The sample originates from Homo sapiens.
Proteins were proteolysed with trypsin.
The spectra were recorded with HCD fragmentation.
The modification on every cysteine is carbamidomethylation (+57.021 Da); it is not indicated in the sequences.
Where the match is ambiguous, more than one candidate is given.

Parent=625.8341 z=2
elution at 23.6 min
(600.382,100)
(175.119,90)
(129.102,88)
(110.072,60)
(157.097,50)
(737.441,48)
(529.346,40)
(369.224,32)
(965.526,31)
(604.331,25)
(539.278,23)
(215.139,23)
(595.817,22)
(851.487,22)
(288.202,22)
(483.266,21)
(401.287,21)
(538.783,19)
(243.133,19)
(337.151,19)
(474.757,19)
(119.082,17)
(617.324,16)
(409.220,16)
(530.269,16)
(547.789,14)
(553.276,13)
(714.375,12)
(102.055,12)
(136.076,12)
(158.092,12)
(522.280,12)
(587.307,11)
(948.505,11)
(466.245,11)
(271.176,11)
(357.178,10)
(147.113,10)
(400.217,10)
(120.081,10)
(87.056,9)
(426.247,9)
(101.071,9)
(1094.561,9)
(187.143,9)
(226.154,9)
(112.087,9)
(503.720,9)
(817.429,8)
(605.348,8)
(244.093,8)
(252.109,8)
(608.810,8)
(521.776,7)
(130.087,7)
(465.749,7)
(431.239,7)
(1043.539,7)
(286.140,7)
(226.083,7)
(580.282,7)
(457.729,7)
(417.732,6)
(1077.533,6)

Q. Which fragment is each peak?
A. 87.06 -> N immonium, 101.07 -> Q immonium, 102.06 -> E immonium, 110.07 -> H immonium, 112.09 -> R-NH3 immonium, 129.10 -> a1, 157.10 -> b1, 158.09 -> y1-NH3, 175.12 -> y1, 226.08 -> internal-EN-H2O, 244.09 -> internal-EN, 252.11 -> internal-NH, 271.18 -> y2-NH3, 286.14 -> b2, 288.20 -> y2, 369.22 -> y6(2+), 401.29 -> y3, 417.73 -> y7-NH3(2+), 426.25 -> y7(2+), 474.76 -> y8-NH3(2+), 483.27 -> y8(2+), 529.35 -> y4, 530.27 -> b9-NH3(2+), 539.28 -> y9-NH3(2+), 547.79 -> y9(2+), 600.38 -> y5, 617.32 -> precursor-NH3(2+), 737.44 -> y6, 851.49 -> y7, 948.51 -> y8-NH3, 965.53 -> y8, 1077.53 -> y9-NH3, 1094.56 -> y9

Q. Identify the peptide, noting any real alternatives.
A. [Carbamyl]-LENNHAQLLR
Confidence: 0.99

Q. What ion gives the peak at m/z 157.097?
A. The identity of the m/z 157.097 peak is b1: the first residue (L), charge 1+.